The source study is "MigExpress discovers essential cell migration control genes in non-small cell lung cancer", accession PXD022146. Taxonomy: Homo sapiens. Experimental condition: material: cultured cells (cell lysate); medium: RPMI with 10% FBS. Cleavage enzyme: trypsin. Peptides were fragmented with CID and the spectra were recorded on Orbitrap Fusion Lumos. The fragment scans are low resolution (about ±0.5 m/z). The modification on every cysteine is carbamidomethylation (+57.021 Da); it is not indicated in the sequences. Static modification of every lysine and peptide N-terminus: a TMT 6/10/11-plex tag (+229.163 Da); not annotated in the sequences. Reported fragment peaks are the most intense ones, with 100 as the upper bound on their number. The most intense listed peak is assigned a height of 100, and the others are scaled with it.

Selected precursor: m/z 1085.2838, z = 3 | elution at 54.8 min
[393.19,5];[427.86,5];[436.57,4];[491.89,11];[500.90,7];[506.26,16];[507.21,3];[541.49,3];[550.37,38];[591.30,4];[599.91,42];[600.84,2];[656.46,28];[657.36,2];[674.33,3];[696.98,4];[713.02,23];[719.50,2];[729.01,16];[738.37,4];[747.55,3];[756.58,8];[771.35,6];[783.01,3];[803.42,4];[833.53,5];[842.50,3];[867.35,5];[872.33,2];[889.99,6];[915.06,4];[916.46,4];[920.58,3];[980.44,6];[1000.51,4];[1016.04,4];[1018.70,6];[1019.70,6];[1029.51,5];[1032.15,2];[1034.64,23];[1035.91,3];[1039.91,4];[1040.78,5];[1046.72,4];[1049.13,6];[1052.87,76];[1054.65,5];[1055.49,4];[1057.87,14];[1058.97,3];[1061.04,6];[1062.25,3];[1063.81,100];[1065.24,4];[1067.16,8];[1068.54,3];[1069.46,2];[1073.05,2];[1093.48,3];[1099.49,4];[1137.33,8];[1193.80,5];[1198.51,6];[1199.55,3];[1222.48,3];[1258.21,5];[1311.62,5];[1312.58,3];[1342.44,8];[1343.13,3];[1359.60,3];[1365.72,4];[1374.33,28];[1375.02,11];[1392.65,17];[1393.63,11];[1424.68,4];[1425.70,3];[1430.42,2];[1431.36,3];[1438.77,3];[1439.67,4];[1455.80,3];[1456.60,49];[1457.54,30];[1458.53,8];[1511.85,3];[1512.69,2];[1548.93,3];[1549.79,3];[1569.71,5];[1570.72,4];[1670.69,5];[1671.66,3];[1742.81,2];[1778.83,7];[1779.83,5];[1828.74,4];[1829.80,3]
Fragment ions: y3 +TNK = 591.30, y4 +M[Oxidation] = 738.37, y5 +E = 867.35, y6 +L = 980.44, y7 +I = 1093.48, y9 +HE = 1359.60, y10 +P = 1456.60, y10++ = 729.01, y11 +L = 1569.71, y14++ +SAT = 915.06, y23++ = 1374.33, b1 +Y = 393.19, b2 +L = 506.26, b5 +PPA = 771.35, b7 +TQ = 1000.51, b8 +V = 1099.49, b8++ = 550.37, b9++ +V = 599.91, b10++ +L = 656.46, b12 +IS = 1511.85, b12++ = 756.58, b19++ = 1137.33, b20++ +L = 1193.80, b21++ +E = 1258.21, y10-H2O = 1438.77, b11++ or y17-H2O+++ = 713.02, b2 13C = 507.21, y10 13C = 1457.54, b12 13C = 1512.69, y11 13C = 1570.72
Ranking: {"YLPPATQVVLISATLPHEILEM[Oxidation]TNK with an M+1 precursor": "good"}
Calculated mass: 3251.8245 Da | Cleavages seen: 17 of 24 | Taxon: Homo sapiens | Neutral mass: 3252.830 Da (M+1 peak)